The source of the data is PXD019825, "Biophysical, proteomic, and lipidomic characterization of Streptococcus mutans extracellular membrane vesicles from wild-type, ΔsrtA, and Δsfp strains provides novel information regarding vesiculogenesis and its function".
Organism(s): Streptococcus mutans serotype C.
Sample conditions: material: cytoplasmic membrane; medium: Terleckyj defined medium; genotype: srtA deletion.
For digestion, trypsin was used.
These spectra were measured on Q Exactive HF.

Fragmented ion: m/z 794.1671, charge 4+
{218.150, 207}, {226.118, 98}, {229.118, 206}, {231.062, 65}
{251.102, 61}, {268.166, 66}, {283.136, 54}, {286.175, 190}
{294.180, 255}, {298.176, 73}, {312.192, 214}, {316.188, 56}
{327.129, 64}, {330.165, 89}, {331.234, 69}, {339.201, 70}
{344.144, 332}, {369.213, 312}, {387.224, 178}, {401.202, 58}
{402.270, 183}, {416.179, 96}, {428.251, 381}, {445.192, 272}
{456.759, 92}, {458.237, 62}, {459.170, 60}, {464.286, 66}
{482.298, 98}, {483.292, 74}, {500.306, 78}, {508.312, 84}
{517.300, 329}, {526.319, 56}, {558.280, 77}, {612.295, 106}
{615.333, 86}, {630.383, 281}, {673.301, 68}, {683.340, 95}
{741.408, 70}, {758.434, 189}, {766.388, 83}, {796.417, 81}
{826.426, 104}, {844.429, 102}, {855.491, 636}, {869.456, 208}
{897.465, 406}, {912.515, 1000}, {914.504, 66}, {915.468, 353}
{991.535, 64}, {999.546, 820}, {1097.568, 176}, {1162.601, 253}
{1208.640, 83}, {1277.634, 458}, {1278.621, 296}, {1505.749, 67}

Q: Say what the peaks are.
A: y2 = 218.150 | int. PQ = 226.118 | int. ID = 229.118 | int. DD = 231.062 | int. YS = 251.102 | b3-H2O = 268.166 | b3 = 286.175 | int. PIT-H2O = 294.180 | int. TIT-H2O = 298.176 | int. PIT = 312.192 | int. TIT = 316.188 | int. TID = 330.165 | y3 = 331.234 | int. PQL = 339.201 | int. LDD = 344.144 | b4-H2O = 369.213 | b4 = 387.224 | int. ATID = 401.202 | y4 = 402.270 | int. DTQA = 416.179 | y8++ = 428.251 | int. TLDD = 445.192 | y9++ = 456.759 | int. DDID = 459.170 | b5-H2O = 482.298 | b5 = 500.306 | y5 = 517.300 | int. PITIT = 526.319 | b6 = 615.333 | y6 = 630.383 | y7-NH3 = 741.408 | y7 = 758.434 | b8-H2O = 826.426 | b8 = 844.429 | y8 = 855.491 | b9-H2O = 897.465 | y9 = 912.515 | b9 = 915.468 | y10 = 999.546 | y11 = 1162.601 | b12-H2O = 1208.640 | y12 = 1277.634 | y14 = 1505.749

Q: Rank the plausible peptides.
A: TLATIDTQAPITITLDDIDYSGPQLDALAK (confidence 0.99)

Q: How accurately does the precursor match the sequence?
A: The mass error is +0.1 ppm, as the calculated m/z is 794.1671.

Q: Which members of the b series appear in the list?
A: b3, b4, b5, b6, b8 and b9.

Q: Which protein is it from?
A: DNA polymerase I (polA, A0AAX1K1A8), residues 249 to 278.